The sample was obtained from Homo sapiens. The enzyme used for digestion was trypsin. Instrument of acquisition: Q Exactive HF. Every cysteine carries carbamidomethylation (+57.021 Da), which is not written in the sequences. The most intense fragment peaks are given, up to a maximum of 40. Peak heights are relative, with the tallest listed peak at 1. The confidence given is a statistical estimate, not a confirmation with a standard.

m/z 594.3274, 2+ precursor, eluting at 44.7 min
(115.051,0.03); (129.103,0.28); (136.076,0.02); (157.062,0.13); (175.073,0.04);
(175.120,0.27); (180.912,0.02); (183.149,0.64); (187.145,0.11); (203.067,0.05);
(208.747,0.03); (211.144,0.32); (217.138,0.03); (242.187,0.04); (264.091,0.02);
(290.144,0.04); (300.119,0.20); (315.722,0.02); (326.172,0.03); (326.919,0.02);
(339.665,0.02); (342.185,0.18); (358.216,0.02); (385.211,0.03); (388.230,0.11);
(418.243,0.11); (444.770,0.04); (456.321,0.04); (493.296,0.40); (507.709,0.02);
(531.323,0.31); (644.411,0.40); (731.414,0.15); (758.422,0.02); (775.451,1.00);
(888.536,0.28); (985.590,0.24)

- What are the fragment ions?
  175.073 [a2], 175.120 [y1], 183.149 [int(PI-CO)], 203.067 [b2], 211.144 [int(PI)], 242.187 [int(LK)], 290.144 [y2], 300.119 [b3], 326.172 [int(DPI)], 342.185 [int(PIM)], 358.216 [int(IML)], 388.230 [y6++], 418.243 [y3], 444.770 [y7++], 493.296 [y8++], 531.323 [y4], 644.411 [y5], 758.422 [y6-NH3], 775.451 [y6], 888.536 [y7], 985.590 [y8]

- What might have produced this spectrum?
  {"SDPIMLLKDR": "high"}

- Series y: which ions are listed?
  y1, y2, y3, y4, y5, y6, y7 and y8.

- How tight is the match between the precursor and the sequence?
  The calculated m/z comes out at 594.3263, for an error of +1.9 ppm.

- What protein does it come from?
  Pyruvate dehydrogenase E1 component subunit alpha, somatic form, mitochondrial (PDHA1, P08559), residues 314 to 323.

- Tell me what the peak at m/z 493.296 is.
  m/z 493.296 is labelled y8++, which refers to the last 8 residues (PIMLLKDR), charge 2+.